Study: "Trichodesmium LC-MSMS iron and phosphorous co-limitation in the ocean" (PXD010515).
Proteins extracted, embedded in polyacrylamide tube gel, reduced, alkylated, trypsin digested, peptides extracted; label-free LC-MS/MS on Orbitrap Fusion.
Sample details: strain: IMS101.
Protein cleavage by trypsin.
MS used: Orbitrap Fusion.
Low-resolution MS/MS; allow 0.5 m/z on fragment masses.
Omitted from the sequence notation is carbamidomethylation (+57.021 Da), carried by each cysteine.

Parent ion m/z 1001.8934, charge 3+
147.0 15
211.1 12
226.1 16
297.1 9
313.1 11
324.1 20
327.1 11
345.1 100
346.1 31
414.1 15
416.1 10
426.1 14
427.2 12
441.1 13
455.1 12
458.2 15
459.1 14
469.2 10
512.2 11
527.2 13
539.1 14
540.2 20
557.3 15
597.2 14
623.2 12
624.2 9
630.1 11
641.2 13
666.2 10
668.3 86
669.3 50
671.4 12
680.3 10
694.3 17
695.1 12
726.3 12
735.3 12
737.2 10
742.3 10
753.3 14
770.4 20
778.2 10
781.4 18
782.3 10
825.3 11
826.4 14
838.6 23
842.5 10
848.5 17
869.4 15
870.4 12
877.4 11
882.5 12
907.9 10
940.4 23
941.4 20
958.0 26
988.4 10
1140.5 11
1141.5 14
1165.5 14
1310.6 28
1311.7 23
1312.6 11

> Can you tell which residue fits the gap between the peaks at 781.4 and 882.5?
The residue mass of threonine (T) is 101.0, which matches the gap of 101.1.

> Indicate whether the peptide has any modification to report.
Negative.

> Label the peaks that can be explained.
- y1 +K, 147.0
- y3 +PT, 345.1
- y6 +PLL, 668.3
- y7 +I, 781.4
- y8 +T, 882.5
- y10 +EE, 1140.5
- y12 +GL, 1310.6
- b5, 557.3
- b6 +N, 671.4
- b7 +V, 770.4
- b8 +V, 869.4
- b9 +A, 940.4
- b12 +PGA, 1165.5
- b2-H2O, 226.1
- b5-NH3, 540.2
- b17-H2O^2+, 838.6
- a7, 742.3
- b4-NH3 or y4-NH3, 441.1
- y4 or b4, 458.2
- y7 iso1, 782.3
- y12 iso1, 1311.7

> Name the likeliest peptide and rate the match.
- DKITVNVVAPGAAENTIGLEETIPLLPTK (99%)

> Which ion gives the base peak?
m/z 345.1: y3, the last 3 residues (PTK), charge 1+.

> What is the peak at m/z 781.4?
The peak at m/z 781.4 is the ion y7, which here means the last 7 residues (IPLLPTK), charge 1+.

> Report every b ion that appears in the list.
b5, b6, b7, b8, b9 and b12.